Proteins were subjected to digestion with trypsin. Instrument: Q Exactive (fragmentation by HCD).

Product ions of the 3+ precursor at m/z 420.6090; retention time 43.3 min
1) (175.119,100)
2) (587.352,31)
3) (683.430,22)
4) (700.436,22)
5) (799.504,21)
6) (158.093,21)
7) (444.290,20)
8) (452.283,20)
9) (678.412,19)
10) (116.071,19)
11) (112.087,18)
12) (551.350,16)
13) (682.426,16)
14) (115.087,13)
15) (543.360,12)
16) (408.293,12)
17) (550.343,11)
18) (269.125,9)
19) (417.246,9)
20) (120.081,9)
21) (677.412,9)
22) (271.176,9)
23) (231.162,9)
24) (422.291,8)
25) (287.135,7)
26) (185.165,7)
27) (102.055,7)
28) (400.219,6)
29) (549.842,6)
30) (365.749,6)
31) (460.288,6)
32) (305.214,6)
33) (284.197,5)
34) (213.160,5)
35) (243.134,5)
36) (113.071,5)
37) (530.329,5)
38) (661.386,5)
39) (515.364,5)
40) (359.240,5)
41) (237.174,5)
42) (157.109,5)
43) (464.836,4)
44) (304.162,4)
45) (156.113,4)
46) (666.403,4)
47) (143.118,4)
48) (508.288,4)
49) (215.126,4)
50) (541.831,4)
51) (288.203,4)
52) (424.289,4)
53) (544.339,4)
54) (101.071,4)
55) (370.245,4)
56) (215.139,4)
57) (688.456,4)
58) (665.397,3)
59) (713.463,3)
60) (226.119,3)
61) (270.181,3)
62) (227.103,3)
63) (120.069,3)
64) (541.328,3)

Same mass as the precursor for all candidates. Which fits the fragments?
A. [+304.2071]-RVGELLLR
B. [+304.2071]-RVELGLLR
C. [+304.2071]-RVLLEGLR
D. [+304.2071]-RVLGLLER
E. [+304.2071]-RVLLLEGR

Final answer: D, [+304.2071]-RVLGLLER.

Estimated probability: 99%
Marked peaks: 175.119 = y(1), 587.352 = y(5), 700.436 = y(6), 799.504 = y(7), 158.093 = y(1)-NH3, 112.087 = immonium R-NH3, 682.426 = y(6)-H2O, 417.246 = y(3), 231.162 = b(1)(2+), 422.291 = b(5)(2+), 287.135 = y(2)-NH3, 185.165 = internal VL-CO, 102.055 = immonium E, 400.219 = y(3)-NH3, 365.749 = b(4)(2+), 305.214 = tag ion, 284.197 = internal LGL, 213.160 = internal VL, 243.134 = internal LE, 530.329 = y(4), 157.109 = y(1)-H2O, 304.162 = y(2), 215.139 = internal LE-CO, 713.463 = b(4)-NH3, 270.181 = internal VLG